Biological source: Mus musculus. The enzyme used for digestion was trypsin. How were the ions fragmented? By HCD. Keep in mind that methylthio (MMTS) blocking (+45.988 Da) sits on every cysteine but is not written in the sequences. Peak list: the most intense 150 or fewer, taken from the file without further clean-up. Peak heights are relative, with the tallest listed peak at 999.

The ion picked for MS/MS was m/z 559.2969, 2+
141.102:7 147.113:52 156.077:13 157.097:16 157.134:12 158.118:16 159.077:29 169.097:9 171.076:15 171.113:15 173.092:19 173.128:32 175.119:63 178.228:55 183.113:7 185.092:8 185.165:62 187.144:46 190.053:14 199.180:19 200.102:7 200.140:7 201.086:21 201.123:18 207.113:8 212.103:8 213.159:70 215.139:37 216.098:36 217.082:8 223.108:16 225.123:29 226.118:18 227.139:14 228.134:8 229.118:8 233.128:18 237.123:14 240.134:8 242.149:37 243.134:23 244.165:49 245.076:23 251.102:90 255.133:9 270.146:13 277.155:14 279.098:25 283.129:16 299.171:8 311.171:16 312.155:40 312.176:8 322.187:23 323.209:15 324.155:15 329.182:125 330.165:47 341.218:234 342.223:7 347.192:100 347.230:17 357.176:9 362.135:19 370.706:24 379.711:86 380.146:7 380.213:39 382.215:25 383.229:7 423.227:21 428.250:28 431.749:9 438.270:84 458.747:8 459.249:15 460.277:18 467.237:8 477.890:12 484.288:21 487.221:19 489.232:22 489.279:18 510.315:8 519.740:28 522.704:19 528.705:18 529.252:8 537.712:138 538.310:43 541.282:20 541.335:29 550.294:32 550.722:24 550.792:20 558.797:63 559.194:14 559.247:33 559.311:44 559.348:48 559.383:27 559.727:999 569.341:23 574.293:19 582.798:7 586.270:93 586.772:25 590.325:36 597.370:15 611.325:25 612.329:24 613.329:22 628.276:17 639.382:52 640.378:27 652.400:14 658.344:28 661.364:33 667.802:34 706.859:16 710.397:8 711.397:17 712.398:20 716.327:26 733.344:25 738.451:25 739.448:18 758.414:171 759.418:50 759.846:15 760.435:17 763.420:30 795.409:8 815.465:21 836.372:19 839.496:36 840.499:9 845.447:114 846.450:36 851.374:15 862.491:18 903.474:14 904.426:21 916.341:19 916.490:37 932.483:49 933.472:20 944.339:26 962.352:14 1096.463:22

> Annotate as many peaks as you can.
147.113	y1
227.139	y2-17
244.165	y2
251.102	a2
279.098	b2
323.209	y3-18
341.218	y3
342.223	y3 isotope
362.135	b3-18
380.146	b3
550.294	p-18(2+)
550.792	p-18(2+) isotope
639.382	y6
738.451	y7
739.448	y7 isotope
839.496	y8
840.499	y8 isotope

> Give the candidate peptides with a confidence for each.
DYTVAQVPPK (99%)

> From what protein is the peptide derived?
Potassium channel tetramerisation domain containing 17 (Kctd17, E0CYQ0), residues 125 to 134.

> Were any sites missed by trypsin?
None present.